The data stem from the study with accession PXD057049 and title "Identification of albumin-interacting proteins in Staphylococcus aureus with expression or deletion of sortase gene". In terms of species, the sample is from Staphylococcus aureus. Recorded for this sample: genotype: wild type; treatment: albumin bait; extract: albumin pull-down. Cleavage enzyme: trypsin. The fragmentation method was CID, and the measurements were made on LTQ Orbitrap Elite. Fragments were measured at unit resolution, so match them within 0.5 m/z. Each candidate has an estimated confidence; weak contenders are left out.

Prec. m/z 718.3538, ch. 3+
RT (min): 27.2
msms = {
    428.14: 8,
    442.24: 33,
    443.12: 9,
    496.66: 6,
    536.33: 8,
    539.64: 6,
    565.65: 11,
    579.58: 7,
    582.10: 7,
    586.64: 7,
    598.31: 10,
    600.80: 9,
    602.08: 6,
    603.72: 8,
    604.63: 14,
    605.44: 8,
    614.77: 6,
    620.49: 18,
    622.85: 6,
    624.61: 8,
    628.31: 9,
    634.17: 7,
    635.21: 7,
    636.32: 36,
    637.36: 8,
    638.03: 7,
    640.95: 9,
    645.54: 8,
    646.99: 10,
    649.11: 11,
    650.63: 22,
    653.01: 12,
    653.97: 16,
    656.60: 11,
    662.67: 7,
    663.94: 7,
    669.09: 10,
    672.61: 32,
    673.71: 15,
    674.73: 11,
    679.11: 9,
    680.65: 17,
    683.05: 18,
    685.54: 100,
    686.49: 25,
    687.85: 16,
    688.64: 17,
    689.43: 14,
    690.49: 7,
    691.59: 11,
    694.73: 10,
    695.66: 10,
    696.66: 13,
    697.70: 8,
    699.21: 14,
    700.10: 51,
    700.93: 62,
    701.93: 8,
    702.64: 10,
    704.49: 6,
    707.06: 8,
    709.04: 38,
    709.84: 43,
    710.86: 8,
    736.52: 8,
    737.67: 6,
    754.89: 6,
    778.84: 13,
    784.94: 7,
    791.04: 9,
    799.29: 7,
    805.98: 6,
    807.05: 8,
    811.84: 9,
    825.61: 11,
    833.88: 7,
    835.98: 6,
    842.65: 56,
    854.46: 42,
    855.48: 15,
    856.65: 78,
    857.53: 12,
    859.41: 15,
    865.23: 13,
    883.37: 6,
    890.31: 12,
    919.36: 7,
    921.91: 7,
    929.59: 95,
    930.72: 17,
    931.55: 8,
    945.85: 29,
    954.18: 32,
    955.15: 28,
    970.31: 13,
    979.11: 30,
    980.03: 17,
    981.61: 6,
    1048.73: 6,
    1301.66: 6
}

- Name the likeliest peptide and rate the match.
  VPVC(pam)GAISSYNHPEADIGPR - 0.90

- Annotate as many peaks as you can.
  [(442.24, "y4"), (628.31, "y6 +AD"), (854.46, "y8 +PE"), (778.84, "y14(2+)"), (842.65, "y16(2+) +GA"), (929.59, "y17(2+) +C(pam)"), (979.11, "y18(2+) +V"), (685.54, "y19(3+) +P"), (598.31, "b6"), (650.63, "b12(2+)"), (699.21, "b13(2+) +P"), (856.65, "b16(2+) +EAD"), (443.12, "y4 iso1"), (855.48, "y8 iso1")]

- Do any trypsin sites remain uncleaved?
  Missed cleavages: none.

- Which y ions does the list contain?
  y4, y6, y8, y14, y16, y17, y18 and y19.